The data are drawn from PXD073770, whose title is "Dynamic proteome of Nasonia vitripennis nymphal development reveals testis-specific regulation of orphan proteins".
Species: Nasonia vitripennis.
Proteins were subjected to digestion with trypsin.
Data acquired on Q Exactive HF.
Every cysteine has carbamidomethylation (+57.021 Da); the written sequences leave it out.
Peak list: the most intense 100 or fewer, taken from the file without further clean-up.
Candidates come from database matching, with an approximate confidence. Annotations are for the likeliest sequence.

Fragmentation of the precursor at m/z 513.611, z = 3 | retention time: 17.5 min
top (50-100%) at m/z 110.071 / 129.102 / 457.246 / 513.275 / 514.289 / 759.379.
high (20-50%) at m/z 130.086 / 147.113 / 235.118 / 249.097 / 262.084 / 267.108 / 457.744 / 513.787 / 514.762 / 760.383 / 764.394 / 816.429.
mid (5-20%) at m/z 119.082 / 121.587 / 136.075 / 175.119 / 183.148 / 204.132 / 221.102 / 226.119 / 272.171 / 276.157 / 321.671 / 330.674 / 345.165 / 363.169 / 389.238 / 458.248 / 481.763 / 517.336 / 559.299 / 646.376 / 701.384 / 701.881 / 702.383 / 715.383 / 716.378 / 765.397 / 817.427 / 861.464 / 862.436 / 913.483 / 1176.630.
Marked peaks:
147.113,y1+
276.157,y2+
389.238,y3+
517.336,y4+
646.376,y5+
861.464,y7+
481.763,y8++
1176.630,y10+
701.384,y12++
235.118,b2+
129.102,y1-H2O+
130.086,y1-NH3+
345.165,b3-H2O+
559.299,b5-H2O+
330.674,b6-H2O++
110.071,Imm-H
701.881,y12++ 13C
702.383,y12++ 13C2
Candidate: HPQLTTSQEKLEK
Confidence: 99%
Mods: none | Cleavages seen: 10 of 12 | Protein's organism: Nasonia vitripennis